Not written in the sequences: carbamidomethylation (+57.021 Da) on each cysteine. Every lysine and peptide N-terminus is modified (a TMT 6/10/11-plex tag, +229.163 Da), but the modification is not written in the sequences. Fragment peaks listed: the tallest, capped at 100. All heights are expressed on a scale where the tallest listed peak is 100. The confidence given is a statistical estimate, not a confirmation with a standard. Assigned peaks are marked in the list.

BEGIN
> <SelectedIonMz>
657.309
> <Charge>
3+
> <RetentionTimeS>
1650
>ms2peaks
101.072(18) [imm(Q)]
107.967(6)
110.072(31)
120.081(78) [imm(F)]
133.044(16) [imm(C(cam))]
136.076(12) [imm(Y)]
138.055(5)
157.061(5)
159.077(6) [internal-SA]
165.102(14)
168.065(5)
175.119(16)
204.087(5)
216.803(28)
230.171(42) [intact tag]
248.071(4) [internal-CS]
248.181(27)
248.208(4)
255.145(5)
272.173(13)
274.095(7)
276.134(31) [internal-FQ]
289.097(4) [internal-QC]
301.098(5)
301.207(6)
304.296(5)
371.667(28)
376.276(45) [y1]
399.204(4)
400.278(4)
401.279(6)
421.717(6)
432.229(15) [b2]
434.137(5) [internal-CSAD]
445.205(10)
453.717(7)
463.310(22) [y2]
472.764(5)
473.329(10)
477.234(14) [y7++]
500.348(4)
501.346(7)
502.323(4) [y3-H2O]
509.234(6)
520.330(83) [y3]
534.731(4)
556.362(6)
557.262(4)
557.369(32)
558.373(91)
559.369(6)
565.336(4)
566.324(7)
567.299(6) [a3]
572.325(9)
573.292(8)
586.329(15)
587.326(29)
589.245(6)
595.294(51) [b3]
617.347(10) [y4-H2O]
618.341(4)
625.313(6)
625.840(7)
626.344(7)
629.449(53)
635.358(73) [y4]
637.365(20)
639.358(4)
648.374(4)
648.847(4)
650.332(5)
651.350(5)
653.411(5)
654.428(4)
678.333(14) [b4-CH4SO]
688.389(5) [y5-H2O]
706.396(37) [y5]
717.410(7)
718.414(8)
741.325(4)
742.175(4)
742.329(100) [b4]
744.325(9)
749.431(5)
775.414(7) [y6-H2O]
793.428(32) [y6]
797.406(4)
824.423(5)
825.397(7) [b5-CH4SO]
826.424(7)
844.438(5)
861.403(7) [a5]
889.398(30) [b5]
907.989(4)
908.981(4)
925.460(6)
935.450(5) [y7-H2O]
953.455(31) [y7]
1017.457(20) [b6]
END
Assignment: SDYM(ox)FQCSADGSK 0.99
Mods: oxidation on M4; Chemical formula: C77[13C]8H130N18[15N]2O29S2; Explained intensity: 54%; Cleavages seen: 11 of 12; Organism: Rattus norvegicus; Observed mass: 1968.905 Da

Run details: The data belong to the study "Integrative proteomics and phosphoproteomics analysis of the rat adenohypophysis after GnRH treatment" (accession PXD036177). Species sampled: Rattus norvegicus. Digestion protease: trypsin. Spectra were acquired by HCD fragmentation; the instrument was Q Exactive HF.